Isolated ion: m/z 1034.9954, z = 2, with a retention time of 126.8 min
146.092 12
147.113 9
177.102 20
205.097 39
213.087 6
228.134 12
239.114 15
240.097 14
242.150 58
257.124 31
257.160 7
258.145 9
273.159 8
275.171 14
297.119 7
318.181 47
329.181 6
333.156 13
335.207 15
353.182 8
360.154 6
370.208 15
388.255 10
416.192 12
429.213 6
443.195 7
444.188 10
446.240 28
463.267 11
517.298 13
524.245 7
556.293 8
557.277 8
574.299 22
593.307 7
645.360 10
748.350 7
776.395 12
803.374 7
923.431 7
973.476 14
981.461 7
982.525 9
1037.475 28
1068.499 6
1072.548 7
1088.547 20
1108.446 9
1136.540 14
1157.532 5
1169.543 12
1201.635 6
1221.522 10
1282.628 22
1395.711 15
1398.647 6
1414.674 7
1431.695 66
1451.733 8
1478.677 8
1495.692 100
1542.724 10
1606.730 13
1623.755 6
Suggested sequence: GFLQQPDFVNM[+15.9949]MQEIQK (fairly high)
Chemical formula: C91H141N23O28S2 | Calculated mass: 2067.9758 Da | Error: +0.2 ppm | Explained intensity: 68% | Residues whose order the peaks leave open: G1-F2, D7-F8
Labelled peaks: {"147.113": "y1", "177.102": "a2", "205.097": "b2", "213.087": "internal PD", "242.150": "internal LQ", "257.124": "internal QQ", "257.160": "y2-H2O", "258.145": "y2-NH3", "275.171": "y2", "318.181": "b3", "360.154": "internal PDF", "370.208": "internal LQQ", "388.255": "y3", "429.213": "b4-NH3", "446.240": "b4", "517.298": "y4", "556.293": "b5-H2O", "557.277": "b5-NH3", "574.299": "b5", "645.360": "y5", "748.350": "y12 2+", "776.395": "y6", "803.374": "y13-H2O 2+", "923.431": "y7", "973.476": "y8-CH4SO", "1037.475": "y8", "1072.548": "y9-CH4SO", "1136.540": "y9", "1398.647": "y11", "1431.695": "y12-CH4SO", "1478.677": "y12-NH3", "1495.692": "y12", "1606.730": "y13-NH3", "1623.755": "y13"}

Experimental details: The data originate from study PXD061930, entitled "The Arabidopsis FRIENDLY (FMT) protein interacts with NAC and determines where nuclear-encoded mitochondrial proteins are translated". The sample derives from Arabidopsis thaliana. Conditions of this sample: material: seedlings; time: 8 days growth, 6 h biotin labelling; medium: liquid medium; extract: streptavidin-purified biotinylated proteins, on-bead trypsin digest. Proteolysis: trypsin. The instrument was Q Exactive Plus.